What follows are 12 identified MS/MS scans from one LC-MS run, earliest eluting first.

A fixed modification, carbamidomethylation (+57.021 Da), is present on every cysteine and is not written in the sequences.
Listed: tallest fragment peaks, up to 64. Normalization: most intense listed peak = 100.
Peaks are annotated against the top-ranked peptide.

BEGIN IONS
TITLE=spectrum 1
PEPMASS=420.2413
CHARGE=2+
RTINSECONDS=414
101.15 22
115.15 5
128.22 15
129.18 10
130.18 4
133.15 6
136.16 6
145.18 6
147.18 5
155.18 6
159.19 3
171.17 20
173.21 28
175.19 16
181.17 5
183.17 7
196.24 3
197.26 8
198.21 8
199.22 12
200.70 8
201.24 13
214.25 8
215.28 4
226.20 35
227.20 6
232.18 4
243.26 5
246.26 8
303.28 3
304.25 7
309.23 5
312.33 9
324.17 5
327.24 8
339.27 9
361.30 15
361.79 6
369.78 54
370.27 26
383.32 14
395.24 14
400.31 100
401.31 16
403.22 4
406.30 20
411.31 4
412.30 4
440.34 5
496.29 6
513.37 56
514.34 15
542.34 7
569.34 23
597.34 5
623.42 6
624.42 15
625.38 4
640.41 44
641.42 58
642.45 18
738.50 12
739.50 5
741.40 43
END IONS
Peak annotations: [(175.19, "y1"), (303.28, "y2"), (400.31, "y3"), (513.37, "y4"), (641.42, "y5"), (738.50, "y6"), (369.78, "y6(2+)"), (199.22, "b2"), (327.24, "b3"), (440.34, "b4"), (383.32, "y3-NH3"), (623.42, "y5-H2O"), (624.42, "y5-NH3"), (181.17, "b2-H2O"), (309.23, "b3-H2O"), (171.17, "a2"), (411.31, "p-H2O(2+)"), (401.31, "y3 M+1"), (514.34, "y4 M+1"), (625.38, "y5-NH3 M+1"), (642.45, "y5 M+1"), (739.50, "y6 M+1")]
Peptide: TPQIPQR
Chance of being right: 99%

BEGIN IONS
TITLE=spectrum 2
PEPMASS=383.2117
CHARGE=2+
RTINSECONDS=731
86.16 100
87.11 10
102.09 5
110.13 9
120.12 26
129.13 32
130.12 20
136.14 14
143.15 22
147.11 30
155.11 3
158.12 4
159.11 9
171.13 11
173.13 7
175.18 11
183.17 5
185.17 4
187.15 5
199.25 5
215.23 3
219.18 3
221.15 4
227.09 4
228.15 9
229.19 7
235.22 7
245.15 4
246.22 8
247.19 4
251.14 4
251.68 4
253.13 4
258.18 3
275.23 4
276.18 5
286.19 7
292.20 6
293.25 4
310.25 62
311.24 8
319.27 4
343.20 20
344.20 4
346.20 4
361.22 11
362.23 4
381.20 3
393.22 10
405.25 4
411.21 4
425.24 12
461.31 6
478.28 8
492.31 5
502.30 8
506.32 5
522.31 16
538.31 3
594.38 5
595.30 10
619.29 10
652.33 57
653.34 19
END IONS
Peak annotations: [(147.11, "y1"), (310.25, "y2"), (425.24, "y3"), (538.31, "y4"), (595.30, "y5"), (652.33, "y6"), (171.13, "b2"), (228.15, "b3"), (619.29, "b6"), (129.13, "y1-H2O"), (292.20, "y2-H2O"), (143.15, "a2"), (136.14, "immonium Y"), (653.34, "y6 M+1")]
Peptide: IGGLDYK
Chance of being right: 99%

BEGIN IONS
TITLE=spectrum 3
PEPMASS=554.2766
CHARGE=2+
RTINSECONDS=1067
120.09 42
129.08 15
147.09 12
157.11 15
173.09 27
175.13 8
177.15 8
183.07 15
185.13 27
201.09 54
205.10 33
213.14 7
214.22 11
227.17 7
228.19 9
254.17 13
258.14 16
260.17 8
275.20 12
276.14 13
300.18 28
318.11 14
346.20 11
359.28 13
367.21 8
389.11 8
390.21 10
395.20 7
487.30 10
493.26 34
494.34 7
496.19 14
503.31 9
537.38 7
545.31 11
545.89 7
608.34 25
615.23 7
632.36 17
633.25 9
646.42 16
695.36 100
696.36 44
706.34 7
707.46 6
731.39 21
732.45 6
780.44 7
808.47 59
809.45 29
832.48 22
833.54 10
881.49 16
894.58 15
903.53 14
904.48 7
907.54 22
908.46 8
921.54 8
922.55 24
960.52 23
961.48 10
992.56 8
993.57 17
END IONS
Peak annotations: [(175.13, "y1"), (346.20, "y3"), (493.26, "y4"), (608.34, "y5"), (695.36, "y6"), (808.47, "y7"), (907.54, "y8"), (201.09, "b2"), (300.18, "b3"), (615.23, "b6"), (157.11, "y1-H2O"), (960.52, "y9-H2O"), (183.07, "b2-H2O"), (395.20, "b4-H2O"), (173.09, "a2"), (545.31, "p-H2O(2+)"), (120.09, "immonium F"), (494.34, "y4 M+1"), (696.36, "y6 M+1"), (809.45, "y7 M+1"), (908.46, "y8 M+1")]
Peptide: EAVISDFGNR
Chance of being right: 99%

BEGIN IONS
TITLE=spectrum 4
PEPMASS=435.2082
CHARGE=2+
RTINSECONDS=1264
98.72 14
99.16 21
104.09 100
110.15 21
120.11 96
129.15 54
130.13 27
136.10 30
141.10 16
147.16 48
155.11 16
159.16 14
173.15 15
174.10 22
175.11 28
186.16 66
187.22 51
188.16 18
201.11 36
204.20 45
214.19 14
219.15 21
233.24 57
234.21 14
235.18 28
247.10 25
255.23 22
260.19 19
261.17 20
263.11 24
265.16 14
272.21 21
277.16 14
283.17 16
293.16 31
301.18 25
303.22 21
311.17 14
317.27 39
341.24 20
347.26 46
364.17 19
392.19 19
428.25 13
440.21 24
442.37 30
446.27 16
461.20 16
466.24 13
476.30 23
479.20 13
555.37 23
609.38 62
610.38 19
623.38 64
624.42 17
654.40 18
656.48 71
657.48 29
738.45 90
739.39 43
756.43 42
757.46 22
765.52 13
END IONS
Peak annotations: [(147.16, "y1"), (260.19, "y2"), (347.26, "y3"), (476.30, "y4"), (623.38, "y5"), (738.45, "y6"), (247.10, "b2"), (129.15, "y1-H2O"), (219.15, "a2"), (120.11, "immonium F"), (624.42, "y5 M+1"), (739.39, "y6 M+1")]
Peptide: MDFESLK
Chance of being right: 99%

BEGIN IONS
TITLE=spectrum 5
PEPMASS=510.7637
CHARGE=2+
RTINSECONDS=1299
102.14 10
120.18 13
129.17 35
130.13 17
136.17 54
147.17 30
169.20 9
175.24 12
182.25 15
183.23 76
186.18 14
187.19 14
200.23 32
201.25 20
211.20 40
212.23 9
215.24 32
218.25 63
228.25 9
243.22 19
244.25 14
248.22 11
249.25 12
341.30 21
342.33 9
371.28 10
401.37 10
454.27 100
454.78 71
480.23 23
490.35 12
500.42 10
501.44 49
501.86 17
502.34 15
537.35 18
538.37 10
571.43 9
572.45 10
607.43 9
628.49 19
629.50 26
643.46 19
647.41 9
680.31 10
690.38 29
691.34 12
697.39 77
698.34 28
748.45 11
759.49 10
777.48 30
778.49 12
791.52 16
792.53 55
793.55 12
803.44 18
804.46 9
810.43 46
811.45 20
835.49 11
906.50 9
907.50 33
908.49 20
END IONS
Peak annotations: [(147.17, "y1"), (218.25, "y2"), (480.23, "y4"), (537.35, "y5"), (697.39, "y6"), (810.43, "y7"), (907.50, "y8"), (454.27, "y8(2+)"), (211.20, "b2"), (803.44, "b7"), (129.17, "y1-H2O"), (200.23, "y2-H2O"), (680.31, "y6-NH3"), (183.23, "a2"), (501.86, "p-H2O(2+)"), (120.18, "immonium F"), (698.34, "y6 M+1"), (804.46, "b7 M+1"), (811.45, "y7 M+1"), (908.49, "y8 M+1")]
Peptide: LPICGFDAK
Chance of being right: 99%

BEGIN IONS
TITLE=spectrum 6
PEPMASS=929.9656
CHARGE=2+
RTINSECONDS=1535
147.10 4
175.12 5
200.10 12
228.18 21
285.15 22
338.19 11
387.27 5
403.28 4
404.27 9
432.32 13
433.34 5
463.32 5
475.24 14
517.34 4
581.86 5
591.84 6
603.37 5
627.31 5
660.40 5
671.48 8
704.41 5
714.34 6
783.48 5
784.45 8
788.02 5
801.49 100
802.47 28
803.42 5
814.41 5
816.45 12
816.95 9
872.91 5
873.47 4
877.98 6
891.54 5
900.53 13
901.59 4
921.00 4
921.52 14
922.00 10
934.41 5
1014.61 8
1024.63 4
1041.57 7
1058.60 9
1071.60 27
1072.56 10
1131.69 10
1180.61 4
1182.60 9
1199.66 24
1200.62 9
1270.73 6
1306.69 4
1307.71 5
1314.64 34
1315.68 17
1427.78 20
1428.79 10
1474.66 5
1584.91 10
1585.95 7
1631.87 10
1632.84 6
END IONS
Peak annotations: [(175.12, "y1"), (338.19, "y2"), (475.24, "y3"), (603.37, "y4"), (704.41, "y5"), (801.49, "y6"), (900.53, "y7"), (1014.61, "y8"), (1071.60, "y9"), (1199.66, "y10"), (1314.64, "y11"), (1427.78, "y12"), (714.34, "y12(2+)"), (788.02, "y13(2+)"), (1631.87, "y14"), (816.45, "y14(2+)"), (872.91, "y15(2+)"), (228.18, "b2"), (285.15, "b3"), (432.32, "b4"), (660.40, "b6"), (1058.60, "b10"), (783.48, "y6-H2O"), (784.45, "y6-NH3"), (1182.60, "y10-NH3"), (1041.57, "b10-NH3"), (200.10, "a2"), (404.27, "a4"), (517.34, "a5"), (921.00, "p-H2O(2+)"), (802.47, "y6 M+1"), (901.59, "y7 M+1"), (1072.56, "y9 M+1"), (1200.62, "y10 M+1"), (1315.68, "y11 M+1"), (1428.79, "y12 M+1"), (1632.84, "y14 M+1")]
Peptide: NLGFLDQGNVPTQHYR
Chance of being right: 99%

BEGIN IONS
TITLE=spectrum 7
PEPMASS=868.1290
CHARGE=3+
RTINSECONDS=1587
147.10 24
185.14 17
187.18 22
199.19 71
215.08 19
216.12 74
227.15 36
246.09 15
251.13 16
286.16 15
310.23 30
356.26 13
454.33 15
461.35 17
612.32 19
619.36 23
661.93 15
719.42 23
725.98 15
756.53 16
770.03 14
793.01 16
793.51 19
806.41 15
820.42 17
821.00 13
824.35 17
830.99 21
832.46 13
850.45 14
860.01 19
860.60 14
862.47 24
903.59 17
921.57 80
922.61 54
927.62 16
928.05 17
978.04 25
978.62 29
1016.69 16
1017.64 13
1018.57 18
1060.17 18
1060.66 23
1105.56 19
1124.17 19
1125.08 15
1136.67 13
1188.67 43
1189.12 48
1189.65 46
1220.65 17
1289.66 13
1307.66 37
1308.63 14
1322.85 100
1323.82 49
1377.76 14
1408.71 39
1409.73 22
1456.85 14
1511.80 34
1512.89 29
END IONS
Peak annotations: [(147.10, "y1"), (310.23, "y2"), (612.32, "y6"), (824.35, "y8"), (921.57, "y9"), (461.35, "y9(2+)"), (1136.67, "y11"), (1511.80, "y14"), (756.53, "y14(2+)"), (820.42, "y15(2+)"), (927.62, "y17(2+)"), (978.04, "y18(2+)"), (1124.17, "y20(2+)"), (793.01, "y21(3+)"), (227.15, "b2"), (356.26, "b3"), (850.45, "b7"), (806.41, "y8-H2O"), (903.59, "y9-H2O"), (199.19, "a2"), (832.46, "b7-H2O or b14-H2O(2+)"), (1188.67, "b10 or y21(2+)"), (862.47, "p-H2O(3+)"), (922.61, "y9 M+1"), (1512.89, "y14 M+1")]
Peptide: LIEEYTTIKPYDSKPIVGSSAYK
Chance of being right: 99%

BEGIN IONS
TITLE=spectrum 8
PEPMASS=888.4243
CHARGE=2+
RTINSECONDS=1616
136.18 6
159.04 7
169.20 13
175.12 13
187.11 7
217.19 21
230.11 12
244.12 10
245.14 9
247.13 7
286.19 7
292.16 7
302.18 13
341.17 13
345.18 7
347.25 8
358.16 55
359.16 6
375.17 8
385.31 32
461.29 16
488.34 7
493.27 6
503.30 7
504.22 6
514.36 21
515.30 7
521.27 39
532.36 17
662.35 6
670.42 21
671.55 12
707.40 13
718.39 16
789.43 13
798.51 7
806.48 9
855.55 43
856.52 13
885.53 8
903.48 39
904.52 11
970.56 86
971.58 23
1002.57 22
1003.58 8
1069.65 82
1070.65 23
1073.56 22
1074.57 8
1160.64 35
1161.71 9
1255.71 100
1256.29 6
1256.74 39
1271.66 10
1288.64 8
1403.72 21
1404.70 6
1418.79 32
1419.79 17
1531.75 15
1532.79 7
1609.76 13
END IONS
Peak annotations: [(347.25, "y3"), (461.29, "y4"), (532.36, "y5"), (718.39, "y6"), (789.43, "y7"), (903.48, "y8"), (1002.57, "y9"), (1073.56, "y10"), (1160.64, "y11"), (1288.64, "y12"), (1403.72, "y13"), (1531.75, "y15"), (245.14, "b2"), (302.18, "b3"), (488.34, "b5"), (514.36, "y5-H2O"), (885.53, "y8-H2O"), (1271.66, "y12-NH3"), (970.56, "b10-NH3"), (217.19, "a2"), (345.18, "a4"), (159.04, "immonium W"), (904.52, "y8 M+1"), (971.58, "b10-NH3 M+1"), (1003.58, "y9 M+1"), (1074.57, "y10 M+1"), (1161.71, "y11 M+1"), (1404.70, "y13 M+1"), (1532.79, "y15 M+1")]
Peptide: IMGADQSAVNAWANAEK
Chance of being right: 99%

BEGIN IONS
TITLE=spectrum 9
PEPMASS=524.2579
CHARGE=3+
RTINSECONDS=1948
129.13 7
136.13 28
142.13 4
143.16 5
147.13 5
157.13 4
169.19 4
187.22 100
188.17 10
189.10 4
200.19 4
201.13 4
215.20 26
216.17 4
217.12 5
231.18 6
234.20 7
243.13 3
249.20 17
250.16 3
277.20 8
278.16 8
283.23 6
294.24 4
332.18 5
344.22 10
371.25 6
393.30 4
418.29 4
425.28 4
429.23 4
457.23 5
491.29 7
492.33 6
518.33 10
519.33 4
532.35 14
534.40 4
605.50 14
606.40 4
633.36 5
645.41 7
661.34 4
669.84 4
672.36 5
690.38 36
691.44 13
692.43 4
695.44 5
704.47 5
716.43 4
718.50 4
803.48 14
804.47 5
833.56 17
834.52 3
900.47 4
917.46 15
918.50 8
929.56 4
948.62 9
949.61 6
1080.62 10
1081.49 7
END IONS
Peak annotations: [(147.13, "y1"), (234.20, "y2"), (371.25, "y3"), (518.33, "y4"), (633.36, "y5"), (690.38, "y6"), (803.48, "y7"), (917.46, "y8"), (1080.62, "y9"), (215.20, "b2"), (344.22, "b3"), (491.29, "b4"), (129.13, "y1-H2O"), (217.12, "y2-NH3"), (672.36, "y6-H2O"), (900.47, "y8-NH3"), (605.50, "y10-H2O(2+)"), (187.22, "a2"), (136.13, "immonium Y"), (519.33, "y4 M+1"), (691.44, "y6 M+1"), (804.47, "y7 M+1"), (918.50, "y8 M+1"), (1081.49, "y9 M+1")]
Peptide: TIEFYNLGDFHSK
Chance of being right: 99%

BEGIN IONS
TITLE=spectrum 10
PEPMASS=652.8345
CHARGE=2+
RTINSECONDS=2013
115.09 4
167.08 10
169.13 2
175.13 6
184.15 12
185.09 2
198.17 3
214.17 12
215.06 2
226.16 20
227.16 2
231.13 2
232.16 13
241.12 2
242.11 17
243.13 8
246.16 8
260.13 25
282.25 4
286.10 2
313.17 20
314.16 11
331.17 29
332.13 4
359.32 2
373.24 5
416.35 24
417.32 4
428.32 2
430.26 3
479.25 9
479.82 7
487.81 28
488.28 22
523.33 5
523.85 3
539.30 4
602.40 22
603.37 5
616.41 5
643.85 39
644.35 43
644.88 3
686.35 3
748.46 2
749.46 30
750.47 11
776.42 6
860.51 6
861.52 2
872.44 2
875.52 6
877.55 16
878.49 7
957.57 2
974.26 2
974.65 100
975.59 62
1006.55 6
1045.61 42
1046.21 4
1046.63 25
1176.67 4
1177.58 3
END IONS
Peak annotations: [(175.13, "y1"), (246.16, "y2"), (359.32, "y3"), (416.35, "y4"), (602.40, "y5"), (749.46, "y6"), (877.55, "y7"), (974.65, "y8"), (487.81, "y8(2+)"), (1045.61, "y9"), (523.33, "y9(2+)"), (1176.67, "y10"), (260.13, "b2"), (331.17, "b3"), (428.32, "b4"), (860.51, "y7-NH3"), (957.57, "y8-NH3"), (242.11, "b2-H2O"), (313.17, "b3-H2O"), (539.30, "b5-NH3"), (686.35, "b6-NH3"), (872.44, "b7-NH3"), (232.16, "a2"), (643.85, "p-H2O(2+)"), (417.32, "y4 M+1"), (603.37, "y5 M+1"), (750.47, "y6 M+1"), (878.49, "y7 M+1"), (975.59, "y8 M+1"), (1177.58, "y10 M+1")]
Peptide: QMAPQFWGIAR
Chance of being right: 99%

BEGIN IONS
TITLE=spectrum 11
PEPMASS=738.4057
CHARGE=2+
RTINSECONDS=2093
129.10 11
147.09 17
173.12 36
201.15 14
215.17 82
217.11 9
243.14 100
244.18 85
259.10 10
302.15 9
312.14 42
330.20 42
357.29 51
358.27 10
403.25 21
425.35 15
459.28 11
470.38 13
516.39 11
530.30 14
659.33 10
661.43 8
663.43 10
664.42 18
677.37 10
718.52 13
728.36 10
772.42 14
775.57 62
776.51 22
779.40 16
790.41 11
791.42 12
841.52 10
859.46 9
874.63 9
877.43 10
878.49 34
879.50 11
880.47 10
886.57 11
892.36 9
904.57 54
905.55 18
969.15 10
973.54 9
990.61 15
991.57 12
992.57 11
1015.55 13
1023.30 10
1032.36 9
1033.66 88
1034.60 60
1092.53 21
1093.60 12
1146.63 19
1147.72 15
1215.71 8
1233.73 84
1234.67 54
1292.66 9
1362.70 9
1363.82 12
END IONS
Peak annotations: [(147.09, "y1"), (357.29, "y3"), (470.38, "y4"), (718.52, "y6"), (775.57, "y7"), (904.57, "y8"), (1033.66, "y9"), (1146.63, "y10"), (1233.73, "y11"), (1362.70, "y12"), (243.14, "b2"), (330.20, "b3"), (859.46, "b8"), (129.10, "y1-H2O"), (886.57, "y8-H2O"), (1015.55, "y9-H2O"), (1215.71, "y11-H2O"), (312.14, "b3-H2O"), (425.35, "b4-H2O"), (841.52, "b8-H2O"), (215.17, "a2"), (302.15, "a3"), (358.27, "y3 M+1"), (776.51, "y7 M+1"), (905.55, "y8 M+1"), (1034.60, "y9 M+1"), (1147.72, "y10 M+1"), (1234.67, "y11 M+1")]
Peptide: IESIEEGTFILPK
Chance of being right: 99%

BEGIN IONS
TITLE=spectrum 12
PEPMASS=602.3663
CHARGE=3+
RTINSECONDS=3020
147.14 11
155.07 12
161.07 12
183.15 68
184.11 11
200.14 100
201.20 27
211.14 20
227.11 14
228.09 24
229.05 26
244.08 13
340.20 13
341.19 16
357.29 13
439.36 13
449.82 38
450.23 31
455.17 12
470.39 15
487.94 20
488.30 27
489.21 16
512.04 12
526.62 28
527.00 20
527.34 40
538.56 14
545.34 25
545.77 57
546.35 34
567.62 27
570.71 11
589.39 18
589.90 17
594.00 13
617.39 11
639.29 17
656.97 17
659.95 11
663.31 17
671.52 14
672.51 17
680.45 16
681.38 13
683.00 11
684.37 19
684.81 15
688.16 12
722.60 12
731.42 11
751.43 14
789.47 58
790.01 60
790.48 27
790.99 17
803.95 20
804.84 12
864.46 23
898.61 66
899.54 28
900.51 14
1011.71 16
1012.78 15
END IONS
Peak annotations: [(147.14, "y1"), (672.51, "y6"), (898.61, "y8"), (449.82, "y8(2+)"), (1011.71, "y9"), (570.71, "y10(2+)"), (684.37, "y12(2+)"), (789.47, "y14(2+)"), (228.09, "b2"), (567.62, "b10(2+)"), (211.14, "b2-NH3"), (200.14, "a2"), (899.54, "y8 M+1")]
Peptide: NLPILDKIPELDIAIK
Chance of being right: 99%

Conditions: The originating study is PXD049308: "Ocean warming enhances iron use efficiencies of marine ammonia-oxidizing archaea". The sample under study is from Nitrosopumilus maritimus SCM1. Sample details: strain: SCM1; material: whole cells; medium: trace metal clean medium with 1 mM ammonia. Peptides were produced with trypsin as the protease. The data come from Orbitrap Fusion. Fragment masses are of low resolution, good to about 0.5 m/z.